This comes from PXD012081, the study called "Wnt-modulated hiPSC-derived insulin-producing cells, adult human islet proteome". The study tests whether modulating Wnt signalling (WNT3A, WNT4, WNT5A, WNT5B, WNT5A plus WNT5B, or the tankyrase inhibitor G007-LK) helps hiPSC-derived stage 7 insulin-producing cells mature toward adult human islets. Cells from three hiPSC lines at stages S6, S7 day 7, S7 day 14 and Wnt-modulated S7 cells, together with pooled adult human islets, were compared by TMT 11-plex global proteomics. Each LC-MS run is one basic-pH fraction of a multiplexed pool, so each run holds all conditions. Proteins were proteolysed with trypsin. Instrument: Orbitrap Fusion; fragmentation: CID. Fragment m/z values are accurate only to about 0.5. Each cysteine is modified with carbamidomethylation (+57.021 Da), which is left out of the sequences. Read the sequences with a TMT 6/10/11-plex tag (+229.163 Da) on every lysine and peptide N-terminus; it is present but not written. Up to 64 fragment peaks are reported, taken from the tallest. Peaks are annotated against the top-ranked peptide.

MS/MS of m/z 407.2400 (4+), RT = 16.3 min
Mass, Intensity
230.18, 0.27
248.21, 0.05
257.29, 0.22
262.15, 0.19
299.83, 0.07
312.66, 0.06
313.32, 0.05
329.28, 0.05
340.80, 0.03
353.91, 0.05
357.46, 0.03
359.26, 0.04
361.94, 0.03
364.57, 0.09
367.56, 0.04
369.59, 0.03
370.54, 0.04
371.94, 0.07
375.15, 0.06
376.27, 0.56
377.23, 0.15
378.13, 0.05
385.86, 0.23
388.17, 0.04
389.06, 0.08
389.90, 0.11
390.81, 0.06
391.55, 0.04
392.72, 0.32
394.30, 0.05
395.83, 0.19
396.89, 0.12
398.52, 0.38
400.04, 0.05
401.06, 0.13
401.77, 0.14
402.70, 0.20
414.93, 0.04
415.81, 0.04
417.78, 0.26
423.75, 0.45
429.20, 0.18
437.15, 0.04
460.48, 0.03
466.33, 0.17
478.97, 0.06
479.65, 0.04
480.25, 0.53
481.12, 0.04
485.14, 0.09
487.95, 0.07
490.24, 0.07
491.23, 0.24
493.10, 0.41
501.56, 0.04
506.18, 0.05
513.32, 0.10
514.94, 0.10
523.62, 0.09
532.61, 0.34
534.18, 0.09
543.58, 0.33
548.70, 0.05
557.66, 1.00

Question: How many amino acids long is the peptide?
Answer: Residues: 9.

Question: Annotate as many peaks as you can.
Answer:
- b7 2+, 557.66
- y1, 376.27
- b6 2+, 493.10
- y4 2+, 385.86
- y7 3+, 395.83
- y1 13C, 377.23
- y6 2+, 514.94
- y2, 513.32
- b4 2+, 364.57
- b1, 329.28

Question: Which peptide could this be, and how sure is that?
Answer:
1. VLREEQEHK (0.98)

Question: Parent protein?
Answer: Condensin complex subunit 1 (NCAPD2, Q15021), residues 954 to 962.

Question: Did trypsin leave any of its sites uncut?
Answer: Uncut after R3; total 1.

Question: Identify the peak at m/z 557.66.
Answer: m/z 557.66: b7 2+, the first 7 residues (VLREEQE), charge 2+.